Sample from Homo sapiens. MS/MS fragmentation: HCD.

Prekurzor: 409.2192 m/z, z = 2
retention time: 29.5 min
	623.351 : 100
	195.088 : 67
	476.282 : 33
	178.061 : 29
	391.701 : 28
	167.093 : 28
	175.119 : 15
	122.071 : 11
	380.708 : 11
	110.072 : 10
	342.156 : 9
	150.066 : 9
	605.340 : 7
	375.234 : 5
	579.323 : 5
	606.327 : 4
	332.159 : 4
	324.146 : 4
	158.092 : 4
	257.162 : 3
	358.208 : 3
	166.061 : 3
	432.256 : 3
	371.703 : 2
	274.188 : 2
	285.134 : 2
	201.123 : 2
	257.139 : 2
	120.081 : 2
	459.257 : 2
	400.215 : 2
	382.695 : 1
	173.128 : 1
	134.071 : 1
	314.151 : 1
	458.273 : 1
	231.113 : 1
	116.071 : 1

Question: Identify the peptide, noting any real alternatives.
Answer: GHFTTVR
Posterior probability: 0.99
Alternative assignments: none

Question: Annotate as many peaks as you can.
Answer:
| m/z | ion |
|---|---|
| 110.072 | imm H |
| 120.081 | imm F |
| 158.092 | y1-NH3+ |
| 167.093 | a2+ |
| 173.128 | int TV-CO |
| 175.119 | y1+ |
| 195.088 | b2+ |
| 201.123 | int TV |
| 257.139 | int HF-CO |
| 257.162 | y2-NH3+ |
| 274.188 | y2+ |
| 285.134 | int HF |
| 324.146 | b3-H2O+ |
| 342.156 | b3+ |
| 358.208 | y3-NH3+ |
| 371.703 | y6-H2O++ |
| 375.234 | y3+ |
| 380.708 | y6++ |
| 400.215 | p-H2O++ |
| 458.273 | y4-H2O+ |
| 459.257 | y4-NH3+ |
| 476.282 | y4+ |
| 605.340 | y5-H2O+ |
| 606.327 | y5-NH3+ |
| 623.351 | y5+ |

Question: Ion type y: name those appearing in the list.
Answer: y1, y2, y3, y4, y5 and y6.

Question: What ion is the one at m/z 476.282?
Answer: That peak, m/z 476.282, is y4+: the last 4 residues (TTVR), charge 1+.

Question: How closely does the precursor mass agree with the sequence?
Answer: Calculated m/z: 409.2194; error: -0.5 ppm.